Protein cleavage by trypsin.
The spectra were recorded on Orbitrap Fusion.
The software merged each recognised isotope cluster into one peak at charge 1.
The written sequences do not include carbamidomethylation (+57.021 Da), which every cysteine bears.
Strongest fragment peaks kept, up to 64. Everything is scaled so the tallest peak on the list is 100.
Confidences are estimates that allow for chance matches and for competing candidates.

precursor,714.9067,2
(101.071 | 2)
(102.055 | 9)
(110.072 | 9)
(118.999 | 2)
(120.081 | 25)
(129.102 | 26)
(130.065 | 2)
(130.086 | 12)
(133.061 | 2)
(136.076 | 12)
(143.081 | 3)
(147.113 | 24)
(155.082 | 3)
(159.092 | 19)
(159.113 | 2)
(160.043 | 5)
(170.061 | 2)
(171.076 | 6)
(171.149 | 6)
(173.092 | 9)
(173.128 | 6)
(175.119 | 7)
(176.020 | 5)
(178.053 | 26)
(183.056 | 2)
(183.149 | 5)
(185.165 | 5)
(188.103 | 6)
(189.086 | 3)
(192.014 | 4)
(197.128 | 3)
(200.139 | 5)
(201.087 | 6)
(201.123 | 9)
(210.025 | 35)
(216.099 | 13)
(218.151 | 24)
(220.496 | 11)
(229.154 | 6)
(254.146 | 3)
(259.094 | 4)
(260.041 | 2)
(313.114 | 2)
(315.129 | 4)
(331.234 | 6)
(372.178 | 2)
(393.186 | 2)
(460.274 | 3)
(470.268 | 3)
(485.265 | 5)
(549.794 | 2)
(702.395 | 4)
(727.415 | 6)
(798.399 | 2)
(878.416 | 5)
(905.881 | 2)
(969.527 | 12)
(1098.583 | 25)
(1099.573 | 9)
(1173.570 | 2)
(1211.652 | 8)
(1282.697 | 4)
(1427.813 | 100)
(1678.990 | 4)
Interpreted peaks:
immonium E	102.06
y1-H2O	129.10
y1-NH3	130.09
y1	147.11
y2-H2O	200.14
y2-NH3	201.12
y2	218.15
y3	331.23
internal-LEE	372.18
y4	460.27
b4	470.27
b9(2+)	485.27
b10(2+)	549.79
y6	702.40
b7	727.42
b9	969.53
b10	1098.58
b11	1211.65
b12	1282.70
Best match: RLAEVGTLEEIAK, probability 99%
PTMs: none; Chemical formula: C62H109N17O21; Intensity explained: 32%; Bond coverage: 6 of 12; Measured neutral mass: 1427.799 Da